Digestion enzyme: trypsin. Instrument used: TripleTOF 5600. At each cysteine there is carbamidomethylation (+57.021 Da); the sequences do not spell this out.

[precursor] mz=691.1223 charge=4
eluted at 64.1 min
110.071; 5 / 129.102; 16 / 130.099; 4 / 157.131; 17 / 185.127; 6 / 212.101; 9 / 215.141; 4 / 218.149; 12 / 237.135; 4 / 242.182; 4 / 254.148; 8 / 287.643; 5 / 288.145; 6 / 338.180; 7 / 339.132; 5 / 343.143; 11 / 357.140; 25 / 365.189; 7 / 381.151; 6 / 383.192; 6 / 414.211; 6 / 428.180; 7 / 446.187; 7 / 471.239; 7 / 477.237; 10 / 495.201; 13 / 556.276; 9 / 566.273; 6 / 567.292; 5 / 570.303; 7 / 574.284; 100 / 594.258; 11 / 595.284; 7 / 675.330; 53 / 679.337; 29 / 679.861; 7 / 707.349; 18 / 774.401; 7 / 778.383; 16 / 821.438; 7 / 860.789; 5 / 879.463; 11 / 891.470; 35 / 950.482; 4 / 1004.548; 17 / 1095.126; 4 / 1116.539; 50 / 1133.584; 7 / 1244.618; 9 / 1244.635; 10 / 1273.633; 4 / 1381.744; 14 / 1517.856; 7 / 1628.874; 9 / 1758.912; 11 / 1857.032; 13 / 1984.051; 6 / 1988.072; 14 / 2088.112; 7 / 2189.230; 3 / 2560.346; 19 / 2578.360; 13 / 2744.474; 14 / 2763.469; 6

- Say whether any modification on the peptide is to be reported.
  Modifications to report: none.

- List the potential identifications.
  * ALNDQHVLLEGTLLKPNMVTPGSDAK 0.99

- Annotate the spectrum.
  {"110.071": "immonium H", "129.102": "y1-H2O", "157.131": "a2", "185.127": "b2", "215.141": "TL internal", "218.149": "y2", "237.135": "HV internal", "287.643": "y6++", "343.143": "PNM internal", "357.140": "PGSD internal", "381.151": "DQH internal", "428.180": "PGSDA internal", "471.239": "KPNM internal", "477.237": "y5", "556.276": "y6-H2O", "567.292": "b10++", "574.284": "y6", "675.330": "y7", "774.401": "y8", "778.383": "b7", "879.463": "y17++", "891.470": "b8", "1004.548": "b9", "1116.539": "y11", "1133.584": "b10", "1244.635": "y12", "1273.633": "b12-H2O", "1517.856": "b14", "1628.874": "y16", "1857.032": "b17", "1984.051": "y19", "1988.072": "b18", "2560.346": "y24-NH3"}

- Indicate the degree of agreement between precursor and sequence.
  The calculated m/z equals 691.1193; accordingly, the error equals +4.4 ppm.

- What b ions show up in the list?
  b2, b7, b8, b9, b10, b14, b17 and b18.

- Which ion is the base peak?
  m/z: 574.284 | Ion: y6 | Description: the last 6 residues (PGSDAK), charge 1+

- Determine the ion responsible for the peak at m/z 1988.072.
  At m/z 1988.072: b18, corresponding to the first 18 residues (ALNDQHVLLEGTLLKPNM), charge 1+.